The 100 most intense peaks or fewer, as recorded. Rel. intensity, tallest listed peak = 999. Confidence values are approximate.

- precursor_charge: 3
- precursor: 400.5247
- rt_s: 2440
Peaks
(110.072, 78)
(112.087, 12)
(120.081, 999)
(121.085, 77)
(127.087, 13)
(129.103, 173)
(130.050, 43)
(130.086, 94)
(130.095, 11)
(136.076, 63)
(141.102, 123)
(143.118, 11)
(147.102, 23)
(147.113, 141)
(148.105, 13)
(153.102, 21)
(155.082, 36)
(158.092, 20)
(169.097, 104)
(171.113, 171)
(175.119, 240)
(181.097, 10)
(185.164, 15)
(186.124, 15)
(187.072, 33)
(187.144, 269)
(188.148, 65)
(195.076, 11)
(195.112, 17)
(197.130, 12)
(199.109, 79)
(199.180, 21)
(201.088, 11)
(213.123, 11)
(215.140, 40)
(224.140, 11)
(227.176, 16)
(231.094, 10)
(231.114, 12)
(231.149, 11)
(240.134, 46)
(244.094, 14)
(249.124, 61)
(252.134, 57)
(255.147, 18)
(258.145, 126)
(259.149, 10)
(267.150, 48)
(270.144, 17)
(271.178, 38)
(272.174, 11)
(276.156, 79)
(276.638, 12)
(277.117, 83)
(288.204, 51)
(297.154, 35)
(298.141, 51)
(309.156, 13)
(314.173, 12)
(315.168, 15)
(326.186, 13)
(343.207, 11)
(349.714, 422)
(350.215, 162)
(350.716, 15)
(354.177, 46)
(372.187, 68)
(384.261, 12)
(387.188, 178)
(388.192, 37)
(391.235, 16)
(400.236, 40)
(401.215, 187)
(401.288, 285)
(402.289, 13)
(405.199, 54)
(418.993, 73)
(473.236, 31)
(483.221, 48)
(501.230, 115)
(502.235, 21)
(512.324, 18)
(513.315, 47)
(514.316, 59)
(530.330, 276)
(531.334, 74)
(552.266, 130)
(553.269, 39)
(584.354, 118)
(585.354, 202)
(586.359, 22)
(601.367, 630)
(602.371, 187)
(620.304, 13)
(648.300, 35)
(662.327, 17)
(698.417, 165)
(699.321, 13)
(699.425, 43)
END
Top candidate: KGEGEFFEEK, 0.99
Modified residues: none
Precursor mass error: +1.4 ppm
Backbone bonds with an ion: 8 of 9
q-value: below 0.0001
Observed mass: 1198.552 Da
Annotation:
imm(F) 120.081
y3-H2O 387.188
y1-H2O 129.103
y1 147.113
y4 552.266
y2-H2O 258.145
b5 501.230
b2-NH3 169.097
y1-NH3 130.086
y2 276.156
imm(F) 13C 121.085
b4 372.187
y3 405.199
b3-NH3 298.141
b5-H2O 483.221
b4-H2O 354.177
y4 13C 553.269
y3-H2O 13C 388.192
b6 648.300
b3-H2O 297.154
a5 473.236
b5 13C 502.235
b3 315.168
b2 186.124
internal-GEG 244.094
a6 620.304
y4(2+) 276.638
y2-H2O 13C 259.149

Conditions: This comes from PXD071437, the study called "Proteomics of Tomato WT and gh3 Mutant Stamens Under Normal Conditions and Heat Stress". Species of origin: Solanum lycopersicum. Conditions of this sample: strain: Micro-Tom; material: stamens from 10 mm floral buds. Protease used: trypsin. Source instrument: Q Exactive.